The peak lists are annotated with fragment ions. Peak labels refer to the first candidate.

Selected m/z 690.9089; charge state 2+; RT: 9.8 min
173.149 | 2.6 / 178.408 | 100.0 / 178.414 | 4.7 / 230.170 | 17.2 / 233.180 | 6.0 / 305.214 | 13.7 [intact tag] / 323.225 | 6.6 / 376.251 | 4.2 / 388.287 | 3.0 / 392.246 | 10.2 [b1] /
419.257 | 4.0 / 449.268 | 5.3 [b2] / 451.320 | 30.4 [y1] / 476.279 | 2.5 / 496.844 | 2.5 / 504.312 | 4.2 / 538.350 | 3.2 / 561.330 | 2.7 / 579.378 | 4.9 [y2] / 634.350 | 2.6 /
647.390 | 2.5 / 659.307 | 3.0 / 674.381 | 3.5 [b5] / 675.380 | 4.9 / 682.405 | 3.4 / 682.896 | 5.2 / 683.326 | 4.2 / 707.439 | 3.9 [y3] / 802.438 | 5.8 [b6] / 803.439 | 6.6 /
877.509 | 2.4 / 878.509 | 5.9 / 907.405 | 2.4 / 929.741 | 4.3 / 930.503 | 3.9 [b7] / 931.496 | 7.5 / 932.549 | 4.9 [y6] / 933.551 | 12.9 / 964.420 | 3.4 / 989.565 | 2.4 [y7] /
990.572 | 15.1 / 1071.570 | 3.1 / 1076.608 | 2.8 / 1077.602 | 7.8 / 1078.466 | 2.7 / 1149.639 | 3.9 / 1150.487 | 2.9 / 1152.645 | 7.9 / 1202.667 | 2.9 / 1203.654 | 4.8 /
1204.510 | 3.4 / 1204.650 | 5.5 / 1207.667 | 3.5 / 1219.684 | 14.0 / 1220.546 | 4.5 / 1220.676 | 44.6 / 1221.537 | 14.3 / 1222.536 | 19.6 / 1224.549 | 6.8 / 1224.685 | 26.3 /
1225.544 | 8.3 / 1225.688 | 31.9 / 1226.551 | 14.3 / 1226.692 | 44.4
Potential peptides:
1. [+304.2071]-SGPGAQQK[+304.2071] | 0.55
2. something unlisted | 0.45
Observed mass: 1379.803 Da

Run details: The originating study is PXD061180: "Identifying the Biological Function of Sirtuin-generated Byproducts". The sample originates from Homo sapiens. Proteins were digested with trypsin. For these measurements the instrument was Orbitrap Fusion Lumos and fragmentation was done by HCD.